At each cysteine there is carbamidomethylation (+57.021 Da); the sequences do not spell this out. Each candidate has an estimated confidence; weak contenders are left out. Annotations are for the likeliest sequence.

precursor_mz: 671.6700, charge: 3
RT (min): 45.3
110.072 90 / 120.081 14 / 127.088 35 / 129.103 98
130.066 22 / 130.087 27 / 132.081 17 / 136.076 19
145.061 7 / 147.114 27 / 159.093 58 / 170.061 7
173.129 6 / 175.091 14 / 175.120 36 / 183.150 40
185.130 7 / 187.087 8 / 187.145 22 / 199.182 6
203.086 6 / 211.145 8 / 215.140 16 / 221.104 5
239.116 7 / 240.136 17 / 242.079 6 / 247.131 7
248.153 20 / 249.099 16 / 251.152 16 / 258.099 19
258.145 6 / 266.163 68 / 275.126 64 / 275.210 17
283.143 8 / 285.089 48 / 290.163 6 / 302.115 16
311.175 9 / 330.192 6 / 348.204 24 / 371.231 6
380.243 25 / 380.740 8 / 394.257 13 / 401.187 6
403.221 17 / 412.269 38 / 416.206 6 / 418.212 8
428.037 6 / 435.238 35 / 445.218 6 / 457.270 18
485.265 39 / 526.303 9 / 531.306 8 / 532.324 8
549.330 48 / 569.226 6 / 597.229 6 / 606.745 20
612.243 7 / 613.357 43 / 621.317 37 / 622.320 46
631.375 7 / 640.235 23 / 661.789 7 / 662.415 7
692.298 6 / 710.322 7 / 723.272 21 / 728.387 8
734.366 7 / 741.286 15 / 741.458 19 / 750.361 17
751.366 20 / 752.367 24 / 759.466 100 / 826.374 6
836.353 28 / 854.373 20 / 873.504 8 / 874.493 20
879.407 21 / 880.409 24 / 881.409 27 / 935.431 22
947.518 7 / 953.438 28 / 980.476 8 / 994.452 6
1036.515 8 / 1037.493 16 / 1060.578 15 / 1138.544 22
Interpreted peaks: immonium H = 110.072; y1-H2O = 129.103; y1-NH3 = 130.087; b2 = 145.061; y1 = 147.114; immonium W = 159.093; b3-H2O = 242.079; y2 = 275.210; int. PLH = 348.204; y3-H2O = 394.257; int. VWD = 401.187; int. HHK = 403.221; y3 = 412.269; int. PLHH = 485.265; y4 = 549.330; a6 = 612.243; int. PLHHK = 613.357; b6 = 640.235; y5 = 662.415; b7-H2O = 723.272; b7 = 741.286; y6 = 759.466; a8 = 826.374; b8-H2O = 836.353; b8 = 854.373; y7 = 874.493; b9-H2O = 935.431; b9 = 953.438; y8 = 1060.578
Proposed peptide: GSDDQHTIVWDPLHHKK (0.99)
PTMs: none | Formula: C89H133N27O27 | Monoisotopic mass: 2011.9864 Da | Intensity explained: 43% | Observed mass: 2011.988 Da | Residues whose order the peaks leave open: G1-S2, D3-H6

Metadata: Sample organism: Homo sapiens. Note that fragmentation was by HCD.